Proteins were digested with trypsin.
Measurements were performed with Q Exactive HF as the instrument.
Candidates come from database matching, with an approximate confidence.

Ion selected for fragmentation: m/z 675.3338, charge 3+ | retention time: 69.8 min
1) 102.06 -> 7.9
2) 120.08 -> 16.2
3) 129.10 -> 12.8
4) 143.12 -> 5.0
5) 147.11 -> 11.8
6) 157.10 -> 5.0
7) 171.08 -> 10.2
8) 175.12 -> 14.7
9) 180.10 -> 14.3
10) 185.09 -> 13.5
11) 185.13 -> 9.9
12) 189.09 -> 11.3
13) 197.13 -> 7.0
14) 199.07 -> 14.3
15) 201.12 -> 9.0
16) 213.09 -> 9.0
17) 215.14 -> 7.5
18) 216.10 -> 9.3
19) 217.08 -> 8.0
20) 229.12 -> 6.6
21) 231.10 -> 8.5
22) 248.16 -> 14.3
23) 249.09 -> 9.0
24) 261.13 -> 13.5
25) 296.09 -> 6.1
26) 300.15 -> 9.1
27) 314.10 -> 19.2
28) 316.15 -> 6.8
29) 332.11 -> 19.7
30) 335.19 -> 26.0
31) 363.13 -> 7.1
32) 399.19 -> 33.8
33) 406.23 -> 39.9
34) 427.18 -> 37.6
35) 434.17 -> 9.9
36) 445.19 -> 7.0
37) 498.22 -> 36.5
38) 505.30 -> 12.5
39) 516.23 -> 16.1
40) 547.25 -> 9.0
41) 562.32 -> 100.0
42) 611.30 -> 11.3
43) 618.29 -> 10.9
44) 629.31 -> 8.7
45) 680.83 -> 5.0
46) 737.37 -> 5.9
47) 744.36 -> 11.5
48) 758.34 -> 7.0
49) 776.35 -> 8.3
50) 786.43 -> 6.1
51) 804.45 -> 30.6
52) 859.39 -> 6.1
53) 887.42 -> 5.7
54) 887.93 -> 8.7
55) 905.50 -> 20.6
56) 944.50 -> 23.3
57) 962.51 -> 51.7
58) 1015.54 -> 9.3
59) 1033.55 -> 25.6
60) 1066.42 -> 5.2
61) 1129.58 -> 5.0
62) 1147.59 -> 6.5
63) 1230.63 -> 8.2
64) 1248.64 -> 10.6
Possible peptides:
  ESDLALM(ox)TNAGTEIGVASTK - very high
Modifications: oxidation on M7
Theoretical neutral mass: 2022.9780 Da
Precursor error: +0.8 ppm
Intensity explained: 80%
Fragment matches:
1) 102.06 -> 7.9 "a1"
2) 120.08 -> 16.2 "?"
3) 129.10 -> 12.8 "y1-H2O"
4) 143.12 -> 5.0 "?"
5) 147.11 -> 11.8 "y1"
6) 157.10 -> 5.0 "GV internal"
7) 171.08 -> 10.2 "?"
8) 175.12 -> 14.7 "?"
9) 180.10 -> 14.3 "?"
10) 185.09 -> 13.5 "?"
11) 185.13 -> 9.9 "LA internal"
12) 189.09 -> 11.3 "a2"
13) 197.13 -> 7.0 "?"
14) 199.07 -> 14.3 "b2-H2O"
15) 201.12 -> 9.0 "DL-CO internal"
16) 213.09 -> 9.0 "TE-H2O internal"
17) 215.14 -> 7.5 "?"
18) 216.10 -> 9.3 "TN internal"
19) 217.08 -> 8.0 "b2"
20) 229.12 -> 6.6 "DL internal"
21) 231.10 -> 8.5 "TE internal"
22) 248.16 -> 14.3 "y2"
23) 249.09 -> 9.0 "M(ox)T internal"
24) 261.13 -> 13.5 "LM(ox) internal"
25) 296.09 -> 6.1 "?"
26) 300.15 -> 9.1 "DLA internal"
27) 314.10 -> 19.2 "b3-H2O"
28) 316.15 -> 6.8 "SDL internal"
29) 332.11 -> 19.7 "b3"
30) 335.19 -> 26.0 "y3"
31) 363.13 -> 7.1 "M(ox)TN internal"
32) 399.19 -> 33.8 "?"
33) 406.23 -> 39.9 "y4"
34) 427.18 -> 37.6 "b4-H2O"
35) 434.17 -> 9.9 "M(ox)TNA internal"
36) 445.19 -> 7.0 "b4"
37) 498.22 -> 36.5 "b5-H2O"
38) 505.30 -> 12.5 "y5"
39) 516.23 -> 16.1 "b5"
40) 547.25 -> 9.0 "?"
41) 562.32 -> 100.0 "y6"
42) 611.30 -> 11.3 "b6-H2O"
43) 618.29 -> 10.9 "?"
44) 629.31 -> 8.7 "b6"
45) 680.83 -> 5.0 "?"
46) 737.37 -> 5.9 "?"
47) 744.36 -> 11.5 "?"
48) 758.34 -> 7.0 "b7-H2O"
49) 776.35 -> 8.3 "b7"
50) 786.43 -> 6.1 "y8-H2O"
51) 804.45 -> 30.6 "y8"
52) 859.39 -> 6.1 "b8-H2O"
53) 887.42 -> 5.7 "?"
54) 887.93 -> 8.7 "?"
55) 905.50 -> 20.6 "y9"
56) 944.50 -> 23.3 "y10-H2O"
57) 962.51 -> 51.7 "y10"
58) 1015.54 -> 9.3 "y11-H2O"
59) 1033.55 -> 25.6 "y11"
60) 1066.42 -> 5.2 "?"
61) 1129.58 -> 5.0 "y12-H2O"
62) 1147.59 -> 6.5 "y12"
63) 1230.63 -> 8.2 "y13-H2O"
64) 1248.64 -> 10.6 "y13"